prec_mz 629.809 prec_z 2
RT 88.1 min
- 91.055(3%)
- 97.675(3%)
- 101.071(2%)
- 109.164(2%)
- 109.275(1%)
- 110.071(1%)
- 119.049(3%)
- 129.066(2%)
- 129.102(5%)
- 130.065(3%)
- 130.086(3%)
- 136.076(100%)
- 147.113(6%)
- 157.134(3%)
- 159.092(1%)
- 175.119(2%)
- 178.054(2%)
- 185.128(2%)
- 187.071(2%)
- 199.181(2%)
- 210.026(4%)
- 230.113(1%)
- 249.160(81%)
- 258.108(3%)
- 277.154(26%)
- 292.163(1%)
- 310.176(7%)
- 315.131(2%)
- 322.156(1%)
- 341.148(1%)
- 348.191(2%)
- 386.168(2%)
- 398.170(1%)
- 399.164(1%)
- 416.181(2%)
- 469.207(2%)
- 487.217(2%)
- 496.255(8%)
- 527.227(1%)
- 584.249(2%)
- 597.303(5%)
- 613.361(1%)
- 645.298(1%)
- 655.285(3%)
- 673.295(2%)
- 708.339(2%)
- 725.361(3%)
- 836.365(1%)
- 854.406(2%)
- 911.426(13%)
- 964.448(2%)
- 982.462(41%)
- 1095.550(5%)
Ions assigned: {"y_1": 147.113, "y_2": 310.176, "y_3": 496.255, "y_4": 597.303, "y_5": 725.361, "y_6": 854.406, "y_7": 911.426, "y_8": 982.462, "y_9": 1095.550, "b_2": 277.154, "b_3": 348.191, "y_1-H2O": 129.102, "y_1-NH3": 130.086, "y_2-H2O": 292.163, "y_5-NH3": 708.339, "y_8-H2O": 964.448, "a_2": 249.160, "int(AG)": 129.066, "int(LA-CO)": 157.134, "int(LA)": 185.128, "int(GE)": 187.071, "int(QT)": 230.113, "int(EQ)": 258.108, "int(GEQ)": 315.131, "int(AGEQ)": 386.168, "immonium Q": 101.071, "immonium Y": 136.076, "immonium W": 159.092}
Proposed peptide: YLAGEQTWYK
Assignment confidence: 99%
Modified residues: none | Monoisotopic mass: 1257.6030 Da | Backbone bonds with an ion: 9 of 9 | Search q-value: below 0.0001 | From protein: Uncharacterized protein (LtaPh_1513400, A0A640KIL4) | Location: 189-198 | Species: Leishmania tarentolae | Observed mass: 1257.603 Da | Residues whose order the peaks leave open: none

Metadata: Species in the dataset: Leishmania tarentolae and Trypanosoma cruzi cruzi. Proteins were proteolysed with trypsin. Data were collected with HCD fragmentation on Q Exactive.